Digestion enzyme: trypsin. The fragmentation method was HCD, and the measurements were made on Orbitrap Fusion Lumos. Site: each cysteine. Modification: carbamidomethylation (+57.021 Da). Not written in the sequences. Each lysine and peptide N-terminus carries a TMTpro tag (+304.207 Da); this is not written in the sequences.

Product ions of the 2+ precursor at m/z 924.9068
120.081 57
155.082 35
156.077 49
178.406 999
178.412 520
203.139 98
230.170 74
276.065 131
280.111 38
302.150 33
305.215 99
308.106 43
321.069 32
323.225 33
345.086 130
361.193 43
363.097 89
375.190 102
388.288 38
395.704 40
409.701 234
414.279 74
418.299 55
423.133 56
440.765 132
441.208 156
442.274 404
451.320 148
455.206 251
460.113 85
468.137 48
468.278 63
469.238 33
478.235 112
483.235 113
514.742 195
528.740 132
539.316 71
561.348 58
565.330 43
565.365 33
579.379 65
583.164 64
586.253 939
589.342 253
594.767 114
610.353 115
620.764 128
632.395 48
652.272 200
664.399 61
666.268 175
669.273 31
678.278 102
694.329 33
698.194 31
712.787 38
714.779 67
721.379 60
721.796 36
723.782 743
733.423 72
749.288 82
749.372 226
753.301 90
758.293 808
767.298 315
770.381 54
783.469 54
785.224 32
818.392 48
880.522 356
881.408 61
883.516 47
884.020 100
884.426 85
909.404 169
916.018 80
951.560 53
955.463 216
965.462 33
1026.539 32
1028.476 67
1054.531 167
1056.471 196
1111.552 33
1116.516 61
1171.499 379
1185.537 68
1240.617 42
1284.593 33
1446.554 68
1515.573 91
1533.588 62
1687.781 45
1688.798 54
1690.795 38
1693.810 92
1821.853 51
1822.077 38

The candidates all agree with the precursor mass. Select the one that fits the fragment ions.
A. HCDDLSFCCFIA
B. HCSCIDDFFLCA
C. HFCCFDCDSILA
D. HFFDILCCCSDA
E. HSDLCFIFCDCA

Answer C: HFCCFDCDSILA.

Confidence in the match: 99%
Assignments: 120.081 immonium F; 203.139 y2; 276.065 internal DC; 280.111 internal FC-CO; 305.215 whole tag; 308.106 internal FC; 321.069 internal CC; 345.086 internal CDS-H2O; 363.097 internal CDS; 414.279 a1; 423.133 internal CFD; 442.274 b1; 468.137 internal FCC; 561.348 a2; 583.164 internal CCFD; 586.253 b6++; 589.342 b2; 666.268 b7++; 714.779 b8-H2O++; 721.379 a3; 723.782 b8++; 749.372 b3; 758.293 b9-H2O++; 767.298 b9++; 881.408 a4; 909.404 b4; 1028.476 a5; 1056.471 b5; 1171.499 b6; 1446.554 b8; 1515.573 b9-H2O; 1533.588 b9